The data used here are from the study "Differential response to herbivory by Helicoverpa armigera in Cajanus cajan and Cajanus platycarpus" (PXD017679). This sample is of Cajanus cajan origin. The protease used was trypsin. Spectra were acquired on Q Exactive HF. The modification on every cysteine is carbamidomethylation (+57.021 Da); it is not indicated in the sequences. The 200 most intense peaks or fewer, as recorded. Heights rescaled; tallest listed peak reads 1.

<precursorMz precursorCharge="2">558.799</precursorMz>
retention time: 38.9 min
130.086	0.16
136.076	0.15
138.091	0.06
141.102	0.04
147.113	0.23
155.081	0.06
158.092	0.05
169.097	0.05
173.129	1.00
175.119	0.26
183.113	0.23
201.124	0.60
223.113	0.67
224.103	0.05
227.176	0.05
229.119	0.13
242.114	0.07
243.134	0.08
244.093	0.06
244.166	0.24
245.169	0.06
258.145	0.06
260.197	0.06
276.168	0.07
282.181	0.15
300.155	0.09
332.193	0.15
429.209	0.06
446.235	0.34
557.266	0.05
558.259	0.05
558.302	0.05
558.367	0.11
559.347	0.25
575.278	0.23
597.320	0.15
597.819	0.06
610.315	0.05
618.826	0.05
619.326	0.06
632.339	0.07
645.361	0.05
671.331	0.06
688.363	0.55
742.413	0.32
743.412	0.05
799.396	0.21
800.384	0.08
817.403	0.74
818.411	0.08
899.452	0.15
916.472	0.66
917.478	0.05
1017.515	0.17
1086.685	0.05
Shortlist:
* VTVELENGQK (confidence 99%)
Share of listed intensity explained: 64%; Bonds covered: 8 of 9; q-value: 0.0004; Neutral mass: 1115.583 Da; Order not fixed by the main ion series: G8-Q9
Labelled peaks:
130.09: y1-NH3
147.11: y1
173.13: a2
183.11: b2-H2O
201.12: b2
229.12: internal VE
243.13: internal EL
244.09: internal EN
258.15: y2-NH3
282.18: b3-H2O
332.19: y3
429.21: y4-NH3
446.24: y4
575.28: y5
671.33: y6-NH3
688.36: y6
799.40: y7-H2O
800.38: y7-NH3
817.40: y7
818.41: y7 isotope
899.45: y8-NH3
916.47: y8
917.48: y8 isotope
1017.52: y9